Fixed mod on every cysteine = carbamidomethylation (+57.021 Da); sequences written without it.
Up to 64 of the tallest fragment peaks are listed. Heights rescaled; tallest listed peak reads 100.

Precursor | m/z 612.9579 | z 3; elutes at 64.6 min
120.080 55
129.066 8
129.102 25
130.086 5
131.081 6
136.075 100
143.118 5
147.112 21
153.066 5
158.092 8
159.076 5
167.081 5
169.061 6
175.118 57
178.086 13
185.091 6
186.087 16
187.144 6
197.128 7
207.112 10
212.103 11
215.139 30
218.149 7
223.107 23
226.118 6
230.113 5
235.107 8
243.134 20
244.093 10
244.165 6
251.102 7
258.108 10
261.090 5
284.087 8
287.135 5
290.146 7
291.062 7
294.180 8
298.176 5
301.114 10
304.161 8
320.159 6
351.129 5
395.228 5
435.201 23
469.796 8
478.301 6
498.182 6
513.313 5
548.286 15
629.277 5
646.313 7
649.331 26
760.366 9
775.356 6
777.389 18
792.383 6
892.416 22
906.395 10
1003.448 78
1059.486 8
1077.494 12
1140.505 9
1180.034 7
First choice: LEESSTIGQDQTLMER 99%
PTMs: none
Calculated mass: 1835.8571 Da
Error: -2.8 ppm
Explained intensity: 41%
Source protein: SRSF protein kinase 1 (SRPK1, Q96SB4)
Residues: 330-345
Organism: Homo sapiens
Interpreted peaks: 158.092 -> y(1)-NH3; 175.118 -> y(1); 215.139 -> a(2); 243.134 -> b(2); 287.135 -> y(2)-NH3; 301.114 -> internal GQD; 304.161 -> y(2); 435.201 -> y(3); 548.286 -> y(4); 629.277 -> b(6)-H2O; 646.313 -> y(11)++; 649.331 -> y(5); 760.366 -> b(7); 777.389 -> y(6); 892.416 -> y(7); 1003.448 -> y(8)-NH3; 1059.486 -> y(9)-H2O; 1077.494 -> y(9)

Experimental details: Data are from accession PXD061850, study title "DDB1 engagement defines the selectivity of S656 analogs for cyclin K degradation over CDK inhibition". Biological source: Homo sapiens. OCI-AML5 cells treated with DMSO or 8 µM S656 for 5 h, lysed in Triton X-100 buffer, trypsin digested; Q Exactive HF with FAIMS stepping six compensation voltages, m/z 540-661 window; PEAKS X Pro and DEP analysis. Sample conditions: strain: OCI-AML5; material: cells. Enzyme used for proteolysis: trypsin. The instrument in this experiment was Q Exactive HF; ions were fragmented by HCD.